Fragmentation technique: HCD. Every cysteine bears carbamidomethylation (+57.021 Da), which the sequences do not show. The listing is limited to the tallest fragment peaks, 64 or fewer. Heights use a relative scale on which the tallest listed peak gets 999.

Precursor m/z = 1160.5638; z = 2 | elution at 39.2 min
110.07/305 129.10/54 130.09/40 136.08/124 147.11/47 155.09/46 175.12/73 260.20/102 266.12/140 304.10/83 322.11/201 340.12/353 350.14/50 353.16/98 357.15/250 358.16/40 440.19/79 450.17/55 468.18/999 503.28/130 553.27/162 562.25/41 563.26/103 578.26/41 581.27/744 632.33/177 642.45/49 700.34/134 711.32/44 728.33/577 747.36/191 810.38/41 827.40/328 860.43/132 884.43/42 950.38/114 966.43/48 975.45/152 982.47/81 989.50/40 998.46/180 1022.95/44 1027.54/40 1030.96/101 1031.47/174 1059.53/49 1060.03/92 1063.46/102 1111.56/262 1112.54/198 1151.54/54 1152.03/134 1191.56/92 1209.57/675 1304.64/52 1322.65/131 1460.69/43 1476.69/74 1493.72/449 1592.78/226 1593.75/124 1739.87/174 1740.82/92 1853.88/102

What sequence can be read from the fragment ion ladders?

For the precursor at m/z 1160.5638 in charge state 2+, the neutral mass is 2319.113 Da.

y series | from C-terminus | start H2O + H+ (19.018):
y1 147.11: +128.09 = K
y2 260.20: +113.09 = L/I
y4 503.28: +243.08 = a mass that would fit D + Q, or E + N
y5 632.33: +129.05 = E
y6 747.36: +115.03 = D
y7 860.43: +113.07 = L/I
y8 975.45: +115.02 = D
y10 1209.57: +234.12 = a mass that would fit A + Y, or F + S, or H + P
y11 1322.65: +113.08 = L/I
y13 1493.72: +171.07 = a mass that would fit G + N
y14 1592.78: +99.06 = V
From the last y ion to the intact peptide (MH+): 727.34 = an unassigned stretch

b series read N-terminus first; origin at a proton (1.007):
b 340.12: +339.11 = an unassigned stretch
b 468.18: +128.06 = Q
b 581.27: +113.09 = L/I
b 728.33: +147.06 = F
b 827.40: +99.07 = V
b 884.43: +57.03 = G
b 998.46: +114.03 = N
b 1111.56: +113.10 = L/I
b 1460.69: +349.13 = a mass that would fit W + Y

Combined: <339.11>QLFVGNL<234.12>DLDE<243.08>LK. These steps give only the mass of each gap. L = Leu or Ile.

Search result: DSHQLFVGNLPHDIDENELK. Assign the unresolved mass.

339.11: DSH, 339.118 by calculation
234.12: PH, 234.112 by calculation
243.08: NE, 243.086 by calculation
Its calculated mass is 2319.113 Da, and the precursor gives 2319.113.

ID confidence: firm
Labelled peaks: 110.07 -> immonium H, 129.10 -> y(1)-H2O, 130.09 -> y(1)-NH3, 147.11 -> y(1), 260.20 -> y(2), 266.12 -> internal-HQ, 322.11 -> b(3)-H2O, 340.12 -> b(3), 350.14 -> internal-PHD, 353.16 -> internal-SHQ, 440.19 -> a(4), 450.17 -> b(4)-H2O, 468.18 -> b(4), 503.28 -> y(4), 553.27 -> a(5), 563.26 -> b(5)-H2O, 578.26 -> internal-PHDID, 581.27 -> b(5), 632.33 -> y(5), 700.34 -> a(6), 711.32 -> b(6)-NH3, 728.33 -> b(6), 747.36 -> y(6), 810.38 -> b(7)-NH3, 827.40 -> b(7), 860.43 -> y(7), 884.43 -> b(8), 966.43 -> b(17)++, 975.45 -> y(8), 998.46 -> b(9), 1030.96 -> b(18)++, 1059.53 -> y(18)++, 1060.03 -> y(18)++ M+1, 1111.56 -> b(10), 1112.54 -> y(9), 1151.54 -> parent-H2O++, 1152.03 -> parent-NH3++, 1191.56 -> b(11)-NH3, 1209.57 -> y(10), 1304.64 -> y(11)-H2O, 1322.65 -> y(11), 1460.69 -> b(13), 1476.69 -> y(13)-NH3, 1493.72 -> y(13), 1592.78 -> y(14), 1739.87 -> y(15)